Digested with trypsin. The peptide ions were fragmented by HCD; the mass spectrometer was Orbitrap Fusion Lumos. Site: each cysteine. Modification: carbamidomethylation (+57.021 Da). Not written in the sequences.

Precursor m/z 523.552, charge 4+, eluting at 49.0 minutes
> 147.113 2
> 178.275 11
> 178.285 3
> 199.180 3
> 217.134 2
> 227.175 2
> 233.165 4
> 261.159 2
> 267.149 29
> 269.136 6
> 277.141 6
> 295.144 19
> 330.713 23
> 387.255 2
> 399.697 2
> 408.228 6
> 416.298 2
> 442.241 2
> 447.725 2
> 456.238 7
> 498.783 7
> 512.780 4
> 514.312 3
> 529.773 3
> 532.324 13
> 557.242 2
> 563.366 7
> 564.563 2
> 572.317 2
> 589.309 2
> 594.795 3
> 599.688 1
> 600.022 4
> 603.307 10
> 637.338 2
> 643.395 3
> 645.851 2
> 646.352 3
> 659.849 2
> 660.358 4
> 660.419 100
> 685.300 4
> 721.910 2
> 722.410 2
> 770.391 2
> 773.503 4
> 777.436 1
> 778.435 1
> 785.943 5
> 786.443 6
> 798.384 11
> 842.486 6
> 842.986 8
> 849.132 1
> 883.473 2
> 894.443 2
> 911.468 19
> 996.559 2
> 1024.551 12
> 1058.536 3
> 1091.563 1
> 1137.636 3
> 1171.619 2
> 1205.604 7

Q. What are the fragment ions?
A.
y5 660.419
a2 267.149
y5++ 330.713
b2 295.144
b10++ 603.307
y14++ iso1 842.986
b10 1205.604
y4 563.366
y13++ iso1 786.443
b3 408.228
y14++ 842.486
y13++ 785.943
y6 773.503
int. FI-CO 233.165
int. IL-CO 199.180
y5-NH3 643.395
b10-NH3++ 594.795
int. PFLR 514.312
y3 416.298
y6++ 387.255
int. IL 227.175
b11++ 659.849
y12++ iso1 722.410
y12++ 721.910
y1 147.113
int. FI 261.159
b9 1091.563
y15+++ 599.688
y13-NH3++ 777.436

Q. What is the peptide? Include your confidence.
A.
1. FFILQNRGDNLLPFLRK, near certain

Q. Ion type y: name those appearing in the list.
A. y1, y3, y4, y5, y6, y12, y13, y14 and y15.